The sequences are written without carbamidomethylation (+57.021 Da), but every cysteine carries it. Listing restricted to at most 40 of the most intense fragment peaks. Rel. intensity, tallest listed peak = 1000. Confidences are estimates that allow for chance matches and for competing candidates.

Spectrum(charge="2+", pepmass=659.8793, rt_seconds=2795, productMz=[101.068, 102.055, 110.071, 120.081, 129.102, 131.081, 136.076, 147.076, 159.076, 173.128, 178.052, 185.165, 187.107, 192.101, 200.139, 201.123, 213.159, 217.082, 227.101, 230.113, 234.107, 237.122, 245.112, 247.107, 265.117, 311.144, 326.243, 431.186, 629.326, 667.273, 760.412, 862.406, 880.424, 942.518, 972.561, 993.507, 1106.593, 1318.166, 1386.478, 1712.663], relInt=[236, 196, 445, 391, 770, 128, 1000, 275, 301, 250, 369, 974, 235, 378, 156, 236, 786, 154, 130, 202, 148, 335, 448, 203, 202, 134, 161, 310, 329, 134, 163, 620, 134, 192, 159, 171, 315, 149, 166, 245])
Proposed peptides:
1) VIILNHPGQISAG (confidence 99%)
Modified residues: none | Formula: C59H99N17O17 | Explained intensity: 32% | Bonds covered: 7 of 12 | Order taken from the database: V1-I2, N5-H6, P7-Q9, A12-G13
Assigned peaks: 147.076 = y2, 234.107 = y3, 629.326 = y7, 880.424 = y9, 993.507 = y10, 1106.593 = y11, 213.159 = b2, 326.243 = b3, 972.561 = b9, 185.165 = a2, 110.071 = imm(H)

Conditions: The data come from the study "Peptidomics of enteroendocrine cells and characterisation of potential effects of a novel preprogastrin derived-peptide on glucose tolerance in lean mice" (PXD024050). The sample under study is from Mus musculus. Keep in mind that nobody digested this sample with a protease before measuring it. MS/MS acquired on Q Exactive.